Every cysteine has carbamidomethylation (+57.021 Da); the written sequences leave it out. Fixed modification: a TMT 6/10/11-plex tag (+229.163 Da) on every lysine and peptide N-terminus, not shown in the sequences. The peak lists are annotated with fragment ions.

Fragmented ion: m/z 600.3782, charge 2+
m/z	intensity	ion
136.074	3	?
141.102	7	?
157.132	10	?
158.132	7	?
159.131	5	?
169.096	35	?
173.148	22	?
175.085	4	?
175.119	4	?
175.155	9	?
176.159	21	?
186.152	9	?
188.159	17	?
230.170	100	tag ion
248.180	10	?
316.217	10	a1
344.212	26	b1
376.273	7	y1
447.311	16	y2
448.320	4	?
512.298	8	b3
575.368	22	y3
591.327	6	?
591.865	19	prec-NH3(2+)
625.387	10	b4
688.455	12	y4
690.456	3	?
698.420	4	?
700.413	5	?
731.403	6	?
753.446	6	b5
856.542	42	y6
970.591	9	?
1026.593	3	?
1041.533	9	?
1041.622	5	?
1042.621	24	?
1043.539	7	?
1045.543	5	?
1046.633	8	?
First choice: NPAIQAK
Match confidence: 98%
PTMs: only the fixed ones
Formula: C48[13C]8H96N12[15N]2O14
Precursor error: -1.8 ppm
Share of listed intensity explained: 52%
From protein: Cytochrome P450 (HaLaN_19783, A0A6A0A0N9)
Neutral mass: 1198.742 Da

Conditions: Recorded for this sample: organism: Haematococcus pluvialis; material: extracellular vesicles from culture medium; treatment: high light (350 µmol/m2/s) and sodium acetate (45 mM) stress; extract: exosome protein extraction kit, tryptic peptides; method: TMT labelling, HPLC fractionation, LC-MS/MS. The digestion used trypsin.